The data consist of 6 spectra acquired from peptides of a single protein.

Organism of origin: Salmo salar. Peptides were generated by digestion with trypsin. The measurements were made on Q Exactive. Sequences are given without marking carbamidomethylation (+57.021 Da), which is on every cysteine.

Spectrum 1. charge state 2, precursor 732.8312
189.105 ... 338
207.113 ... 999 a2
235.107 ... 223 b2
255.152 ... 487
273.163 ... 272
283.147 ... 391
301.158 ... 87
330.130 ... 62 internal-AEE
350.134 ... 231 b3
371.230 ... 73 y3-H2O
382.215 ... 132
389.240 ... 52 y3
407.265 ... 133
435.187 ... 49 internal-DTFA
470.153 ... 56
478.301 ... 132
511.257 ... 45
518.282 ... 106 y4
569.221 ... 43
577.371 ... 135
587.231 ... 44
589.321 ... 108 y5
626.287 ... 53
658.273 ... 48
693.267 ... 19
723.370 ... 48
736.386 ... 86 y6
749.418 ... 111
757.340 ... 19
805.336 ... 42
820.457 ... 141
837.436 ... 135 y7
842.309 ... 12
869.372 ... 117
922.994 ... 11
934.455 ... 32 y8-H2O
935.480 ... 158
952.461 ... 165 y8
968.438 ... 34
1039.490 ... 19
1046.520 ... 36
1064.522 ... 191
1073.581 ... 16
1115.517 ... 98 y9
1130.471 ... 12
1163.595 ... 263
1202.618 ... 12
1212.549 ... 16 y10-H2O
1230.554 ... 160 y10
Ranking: {"SFDYDTFAEELK": "very high, 99%"}

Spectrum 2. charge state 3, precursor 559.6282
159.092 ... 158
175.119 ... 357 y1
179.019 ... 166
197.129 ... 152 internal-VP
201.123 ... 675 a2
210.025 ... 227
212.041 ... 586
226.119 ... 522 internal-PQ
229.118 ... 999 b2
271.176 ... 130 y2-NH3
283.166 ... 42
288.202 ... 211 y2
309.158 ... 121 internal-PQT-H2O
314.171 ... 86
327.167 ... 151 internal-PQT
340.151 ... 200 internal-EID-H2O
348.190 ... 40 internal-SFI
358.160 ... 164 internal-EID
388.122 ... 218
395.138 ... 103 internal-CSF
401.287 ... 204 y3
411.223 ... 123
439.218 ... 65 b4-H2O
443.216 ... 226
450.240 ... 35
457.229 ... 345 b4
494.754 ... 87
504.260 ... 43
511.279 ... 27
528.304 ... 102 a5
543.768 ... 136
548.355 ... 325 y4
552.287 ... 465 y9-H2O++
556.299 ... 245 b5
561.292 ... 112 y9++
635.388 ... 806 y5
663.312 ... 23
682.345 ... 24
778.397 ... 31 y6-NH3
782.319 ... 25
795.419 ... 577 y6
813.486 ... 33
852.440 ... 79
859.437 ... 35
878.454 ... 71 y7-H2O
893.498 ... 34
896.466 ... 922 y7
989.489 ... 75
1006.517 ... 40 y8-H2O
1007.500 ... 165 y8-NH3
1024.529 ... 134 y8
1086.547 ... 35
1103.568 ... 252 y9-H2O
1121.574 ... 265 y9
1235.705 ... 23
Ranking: {"VEIDVPQTCSFILR": "very high, 99%"}

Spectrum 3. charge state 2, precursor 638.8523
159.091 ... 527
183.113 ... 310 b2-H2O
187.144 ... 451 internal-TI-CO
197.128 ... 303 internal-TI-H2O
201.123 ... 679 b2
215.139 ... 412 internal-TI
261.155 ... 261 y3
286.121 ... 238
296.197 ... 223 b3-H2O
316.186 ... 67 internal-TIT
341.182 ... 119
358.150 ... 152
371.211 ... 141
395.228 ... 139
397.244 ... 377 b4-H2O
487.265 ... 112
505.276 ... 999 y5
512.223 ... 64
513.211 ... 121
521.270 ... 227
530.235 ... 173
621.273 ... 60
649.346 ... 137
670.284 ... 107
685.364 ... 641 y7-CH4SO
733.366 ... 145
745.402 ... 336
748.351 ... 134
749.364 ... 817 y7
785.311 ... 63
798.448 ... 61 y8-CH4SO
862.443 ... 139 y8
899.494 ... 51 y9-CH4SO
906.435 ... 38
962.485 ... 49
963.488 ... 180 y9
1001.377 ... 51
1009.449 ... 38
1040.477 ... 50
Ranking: {"VTITIPM[+15.9949]PFGGK": "very high, 99%"}

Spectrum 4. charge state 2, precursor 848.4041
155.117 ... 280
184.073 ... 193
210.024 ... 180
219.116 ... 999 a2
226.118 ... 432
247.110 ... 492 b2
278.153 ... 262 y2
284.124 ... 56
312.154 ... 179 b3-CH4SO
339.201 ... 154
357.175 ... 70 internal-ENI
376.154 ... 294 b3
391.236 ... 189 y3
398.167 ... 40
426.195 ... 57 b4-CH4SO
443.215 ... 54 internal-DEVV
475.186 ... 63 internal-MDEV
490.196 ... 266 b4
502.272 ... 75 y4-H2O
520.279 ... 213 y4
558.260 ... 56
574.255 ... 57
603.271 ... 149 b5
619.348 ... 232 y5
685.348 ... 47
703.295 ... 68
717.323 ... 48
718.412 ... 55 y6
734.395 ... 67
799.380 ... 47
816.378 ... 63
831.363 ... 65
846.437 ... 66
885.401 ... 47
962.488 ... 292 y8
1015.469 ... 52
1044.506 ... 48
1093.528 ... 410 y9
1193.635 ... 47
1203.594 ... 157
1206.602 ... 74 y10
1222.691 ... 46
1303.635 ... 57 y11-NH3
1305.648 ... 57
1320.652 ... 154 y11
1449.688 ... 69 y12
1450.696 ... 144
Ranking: {"M[+15.9949]VENIMDEVVEIMK": "very high, 99%"}

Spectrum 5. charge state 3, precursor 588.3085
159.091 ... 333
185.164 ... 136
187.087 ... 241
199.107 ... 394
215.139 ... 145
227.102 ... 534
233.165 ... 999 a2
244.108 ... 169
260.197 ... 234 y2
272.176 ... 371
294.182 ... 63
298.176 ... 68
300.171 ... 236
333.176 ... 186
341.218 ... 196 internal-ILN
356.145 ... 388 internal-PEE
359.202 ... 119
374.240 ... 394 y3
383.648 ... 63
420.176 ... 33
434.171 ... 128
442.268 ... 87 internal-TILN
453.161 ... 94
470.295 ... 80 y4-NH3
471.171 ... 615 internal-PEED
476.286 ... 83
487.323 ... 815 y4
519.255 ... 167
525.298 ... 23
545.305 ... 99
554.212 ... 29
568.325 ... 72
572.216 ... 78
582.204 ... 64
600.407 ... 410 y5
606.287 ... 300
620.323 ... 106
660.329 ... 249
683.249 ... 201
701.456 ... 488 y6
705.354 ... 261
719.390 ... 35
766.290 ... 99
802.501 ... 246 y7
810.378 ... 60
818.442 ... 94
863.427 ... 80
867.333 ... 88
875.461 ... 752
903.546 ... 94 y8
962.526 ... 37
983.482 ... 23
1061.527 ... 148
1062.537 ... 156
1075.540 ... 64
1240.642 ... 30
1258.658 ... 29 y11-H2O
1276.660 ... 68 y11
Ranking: {"LFPEEDETTTILNIK": "very high, 99%"}

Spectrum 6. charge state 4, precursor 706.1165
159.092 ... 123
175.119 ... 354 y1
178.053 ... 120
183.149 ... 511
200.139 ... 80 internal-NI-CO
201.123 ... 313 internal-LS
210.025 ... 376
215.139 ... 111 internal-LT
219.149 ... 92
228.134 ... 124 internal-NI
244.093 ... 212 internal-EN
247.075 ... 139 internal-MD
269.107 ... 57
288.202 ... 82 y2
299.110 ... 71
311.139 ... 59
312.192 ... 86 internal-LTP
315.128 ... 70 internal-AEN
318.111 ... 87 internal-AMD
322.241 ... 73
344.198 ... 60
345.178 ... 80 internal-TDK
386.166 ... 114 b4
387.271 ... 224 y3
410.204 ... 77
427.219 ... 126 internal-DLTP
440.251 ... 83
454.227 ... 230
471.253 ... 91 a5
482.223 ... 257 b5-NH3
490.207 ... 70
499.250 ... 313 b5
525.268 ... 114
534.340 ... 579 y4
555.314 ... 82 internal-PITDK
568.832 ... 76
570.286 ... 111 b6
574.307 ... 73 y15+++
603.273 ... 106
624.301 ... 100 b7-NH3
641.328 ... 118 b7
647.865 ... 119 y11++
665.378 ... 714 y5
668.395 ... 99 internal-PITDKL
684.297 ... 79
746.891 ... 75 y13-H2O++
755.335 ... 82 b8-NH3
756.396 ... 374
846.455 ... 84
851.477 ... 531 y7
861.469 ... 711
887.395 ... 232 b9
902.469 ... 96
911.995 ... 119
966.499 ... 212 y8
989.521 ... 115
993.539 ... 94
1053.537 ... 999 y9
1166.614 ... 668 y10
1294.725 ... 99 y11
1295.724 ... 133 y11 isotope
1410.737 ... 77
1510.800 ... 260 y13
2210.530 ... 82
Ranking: {"AAENIAAMDLTPITDKLSDSVMFVLR": "very high, 99%"}

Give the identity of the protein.
Apolipoprotein B-100 (LOC106571178, A0A1S3M854).